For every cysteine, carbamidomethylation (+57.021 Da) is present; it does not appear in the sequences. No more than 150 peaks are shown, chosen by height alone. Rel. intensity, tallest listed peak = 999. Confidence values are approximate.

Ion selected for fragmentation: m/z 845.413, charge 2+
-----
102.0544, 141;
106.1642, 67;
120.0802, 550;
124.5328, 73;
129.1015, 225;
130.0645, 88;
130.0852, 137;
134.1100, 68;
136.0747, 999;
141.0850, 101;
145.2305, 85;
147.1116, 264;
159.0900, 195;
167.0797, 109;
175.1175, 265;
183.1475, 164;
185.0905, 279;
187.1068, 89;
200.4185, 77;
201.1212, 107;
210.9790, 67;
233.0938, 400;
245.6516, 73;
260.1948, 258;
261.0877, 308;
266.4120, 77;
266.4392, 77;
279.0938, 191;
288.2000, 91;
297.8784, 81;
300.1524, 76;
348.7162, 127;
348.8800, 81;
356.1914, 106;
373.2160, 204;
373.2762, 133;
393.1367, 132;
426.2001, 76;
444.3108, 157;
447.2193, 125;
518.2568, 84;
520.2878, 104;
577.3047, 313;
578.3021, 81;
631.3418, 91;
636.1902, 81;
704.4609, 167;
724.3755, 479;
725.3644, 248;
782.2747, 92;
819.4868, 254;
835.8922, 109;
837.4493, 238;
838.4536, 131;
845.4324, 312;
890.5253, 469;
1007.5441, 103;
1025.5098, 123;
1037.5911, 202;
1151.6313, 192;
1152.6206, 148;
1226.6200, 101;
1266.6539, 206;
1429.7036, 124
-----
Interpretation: EMYDNFADLFAIIK, probability 99%
Mods: none
Theoretical neutral mass: 1688.8120 Da
Matched intensity: 52%
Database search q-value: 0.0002
Protein match: Vacuolar protein sorting-associated protein 28 homolog (AXG93_4804s1130, A0A176VM22)
Location: 71-84
Observed mass: 1688.811 Da
Order taken from the database: E1-M2, L9-F10
Marked peaks:
136.0747,Y immonium
120.0802,F immonium
890.5253,y8
233.0938,a2
261.0877,b2
147.1116,y1
260.1948,y2
819.4868,y7
129.1015,y1-18
1266.6539,y11
1037.5911,y9
1151.6313,y10
279.0938,internal YD
704.4609,y6
444.3108,y4
102.0544,a1
130.0852,y1-17
373.2762,y3
393.1367,internal YDN
447.2193,internal FADL
1429.7036,y12
782.2747,b6-18
636.1902,b5-17
300.1524,internal ADL

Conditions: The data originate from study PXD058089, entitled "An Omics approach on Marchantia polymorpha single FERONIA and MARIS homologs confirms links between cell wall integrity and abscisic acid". The sample is from Marchantia polymorpha. Peptides were generated by digestion with trypsin. MS2 spectra: HCD, acquired on Q Exactive Plus.